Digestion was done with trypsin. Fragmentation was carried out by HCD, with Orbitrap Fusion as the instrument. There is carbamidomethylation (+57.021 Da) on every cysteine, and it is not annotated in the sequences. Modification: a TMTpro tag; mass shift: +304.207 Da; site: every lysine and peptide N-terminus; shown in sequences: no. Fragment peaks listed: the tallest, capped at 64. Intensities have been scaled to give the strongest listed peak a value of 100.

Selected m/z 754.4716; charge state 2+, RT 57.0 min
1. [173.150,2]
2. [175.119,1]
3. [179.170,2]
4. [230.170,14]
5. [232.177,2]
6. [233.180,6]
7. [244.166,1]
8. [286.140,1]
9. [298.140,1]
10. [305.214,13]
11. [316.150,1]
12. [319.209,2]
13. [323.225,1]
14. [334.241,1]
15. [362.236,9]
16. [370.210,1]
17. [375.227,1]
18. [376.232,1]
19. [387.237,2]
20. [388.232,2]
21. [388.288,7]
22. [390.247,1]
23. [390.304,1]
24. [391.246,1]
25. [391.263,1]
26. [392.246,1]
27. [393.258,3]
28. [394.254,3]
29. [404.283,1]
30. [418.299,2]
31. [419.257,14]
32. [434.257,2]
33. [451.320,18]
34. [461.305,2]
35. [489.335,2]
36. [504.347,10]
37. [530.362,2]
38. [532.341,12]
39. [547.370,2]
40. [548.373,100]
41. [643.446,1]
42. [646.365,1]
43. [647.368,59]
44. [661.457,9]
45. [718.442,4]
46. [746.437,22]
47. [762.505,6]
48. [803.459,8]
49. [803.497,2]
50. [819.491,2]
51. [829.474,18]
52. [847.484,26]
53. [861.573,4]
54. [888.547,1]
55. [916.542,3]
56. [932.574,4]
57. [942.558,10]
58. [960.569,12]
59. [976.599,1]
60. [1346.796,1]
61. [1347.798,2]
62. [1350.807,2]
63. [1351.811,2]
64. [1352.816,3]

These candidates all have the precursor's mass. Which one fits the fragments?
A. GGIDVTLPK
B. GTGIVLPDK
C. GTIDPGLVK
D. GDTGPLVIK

GGIDVTLPK, listed as A.

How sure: 0.99
Peak labels:
mz,ion
286.140,int GID
298.140,int DVT-H2O
305.214,tag ion
316.150,int DVT
334.241,a1
362.236,b1
391.263,a2
419.257,b2
451.320,y1
504.347,a3
530.362,y2-H2O
532.341,b3
548.373,y2
643.446,y3-H2O
647.368,b4
661.457,y3
718.442,a5
746.437,b5
762.505,y4
819.491,a6
829.474,b6-H2O
847.484,b6
861.573,y5
932.574,a7
942.558,b7-H2O
960.569,b7
976.599,y6